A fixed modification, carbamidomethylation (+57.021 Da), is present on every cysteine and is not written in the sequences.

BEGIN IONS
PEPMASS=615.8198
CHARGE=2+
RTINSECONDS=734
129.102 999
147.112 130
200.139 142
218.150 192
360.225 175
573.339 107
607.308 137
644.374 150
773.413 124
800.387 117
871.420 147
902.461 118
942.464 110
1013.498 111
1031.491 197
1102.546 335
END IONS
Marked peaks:
147.112 y1 +K
218.150 y2 +A
360.225 y4 +AA
573.339 y7 +AAA
644.374 y8 +A
773.413 y9 +E
902.461 y10 +E
1031.491 y11 +E
1102.546 y12 +A
200.139 b2 +KA
800.387 b8
871.420 b9 +A
942.464 b10 +A
1013.498 b11 +A
129.102 y1-H2O
607.308 prec-NH3++
Best match: KAEEEAAAAAAAK
Confidence in the match: 0.99
Competing matches: none close
Mods: none
Chemical formula: C51H87N15O20
Bond coverage: 11 of 12
Residues the ladder does not order: none

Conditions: The sample: organism: Medusavirus; material: purified virus particles; extract: whole virion proteins, tryptic digest; genome: AP018495. The sample was digested using trypsin. What were the spectra measured on? Q Exactive Plus.